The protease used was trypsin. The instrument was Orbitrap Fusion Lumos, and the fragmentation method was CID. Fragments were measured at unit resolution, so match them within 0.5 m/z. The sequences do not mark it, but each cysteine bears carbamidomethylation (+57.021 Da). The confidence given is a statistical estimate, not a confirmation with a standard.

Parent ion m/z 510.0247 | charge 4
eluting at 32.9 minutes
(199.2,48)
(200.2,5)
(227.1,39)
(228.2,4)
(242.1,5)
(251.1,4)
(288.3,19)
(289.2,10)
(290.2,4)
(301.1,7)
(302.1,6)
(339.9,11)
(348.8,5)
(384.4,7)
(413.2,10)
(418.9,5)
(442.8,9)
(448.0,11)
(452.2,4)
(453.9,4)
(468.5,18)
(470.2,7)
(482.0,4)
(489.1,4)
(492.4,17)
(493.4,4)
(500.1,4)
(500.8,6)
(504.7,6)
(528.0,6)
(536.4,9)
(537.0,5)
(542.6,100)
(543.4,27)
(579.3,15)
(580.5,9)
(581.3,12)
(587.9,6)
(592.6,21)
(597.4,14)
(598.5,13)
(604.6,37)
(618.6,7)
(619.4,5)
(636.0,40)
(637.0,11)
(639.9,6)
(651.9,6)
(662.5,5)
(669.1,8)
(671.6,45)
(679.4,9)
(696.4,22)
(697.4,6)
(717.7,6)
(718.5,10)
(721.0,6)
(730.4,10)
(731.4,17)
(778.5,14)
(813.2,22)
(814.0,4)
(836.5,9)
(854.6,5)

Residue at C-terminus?
Arginine, written R.

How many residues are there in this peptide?
Its length is 19 residues.

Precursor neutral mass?
2036.070 Da, where the mass equals 4 times (m/z − 1.00728).

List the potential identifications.
LIADPSVASVTVEGEHTRR
Probability: 0.99

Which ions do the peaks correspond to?
a2 at 199.2 | b2 at 227.1 | b4 at 413.2 | y7++ at 442.8 | b10-H2O++ at 468.5 | y8++ or b5-H2O at 492.4 | b11++ at 528.0 | y15+++ or y9++ at 542.6 | b6-H2O at 579.3 | y10++ at 592.6 | b6 at 597.4 | y17+++ at 604.6 | y11++ at 636.0 | y12++ at 671.6 | b7 at 696.4 | b7 M+1 at 697.4 | y13++ at 721.0 | y15++ at 813.2 | b9-H2O at 836.5